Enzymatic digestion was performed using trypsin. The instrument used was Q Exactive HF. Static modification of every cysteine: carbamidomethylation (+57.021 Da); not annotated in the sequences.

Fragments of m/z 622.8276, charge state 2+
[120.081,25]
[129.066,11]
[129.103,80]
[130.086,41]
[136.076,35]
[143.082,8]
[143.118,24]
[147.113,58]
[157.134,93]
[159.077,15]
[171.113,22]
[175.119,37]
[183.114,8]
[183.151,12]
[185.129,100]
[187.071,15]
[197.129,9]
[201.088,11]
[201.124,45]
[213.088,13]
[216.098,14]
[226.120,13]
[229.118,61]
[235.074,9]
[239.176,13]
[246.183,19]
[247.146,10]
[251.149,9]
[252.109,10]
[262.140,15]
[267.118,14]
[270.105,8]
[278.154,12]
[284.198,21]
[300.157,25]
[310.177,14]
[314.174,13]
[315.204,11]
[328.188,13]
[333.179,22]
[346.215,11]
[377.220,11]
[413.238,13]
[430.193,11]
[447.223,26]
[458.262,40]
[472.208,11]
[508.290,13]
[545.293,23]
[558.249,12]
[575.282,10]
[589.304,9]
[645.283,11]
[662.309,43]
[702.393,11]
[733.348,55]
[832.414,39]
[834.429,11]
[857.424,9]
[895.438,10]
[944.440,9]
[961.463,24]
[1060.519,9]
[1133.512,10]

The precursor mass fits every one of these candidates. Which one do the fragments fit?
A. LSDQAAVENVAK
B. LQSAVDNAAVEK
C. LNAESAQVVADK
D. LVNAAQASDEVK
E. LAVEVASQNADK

Result: E, LAVEVASQNADK.

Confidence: 0.99
Interpreted peaks: {"b(2)": 185.129, "a(2)": 157.134, "y(1)-H2O": 129.103, "internal VE": 229.118, "y(1)": 147.113, "y(7)": 733.348, "internal VE-CO": 201.124, "y(6)": 662.309, "y(1)-NH3": 130.086, "y(8)": 832.414, "y(4)": 447.223, "internal AVE": 300.157, "y(9)": 961.463, "internal AV-CO": 143.118, "internal AV": 171.113, "y(3)": 333.179, "b(3)": 284.198, "internal AS": 159.077, "y(2)": 262.140, "internal AD": 187.071, "internal VEV-H2O": 310.177, "internal SQ": 216.098, "internal VEV": 328.188, "b(4)": 413.238, "y(5)-NH3": 558.249, "y(4)-NH3": 430.193, "y(6)-NH3": 645.283, "y(5)": 575.282, "b(9)-NH3": 895.438, "y(10)": 1060.519, "y(9)-NH3": 944.440}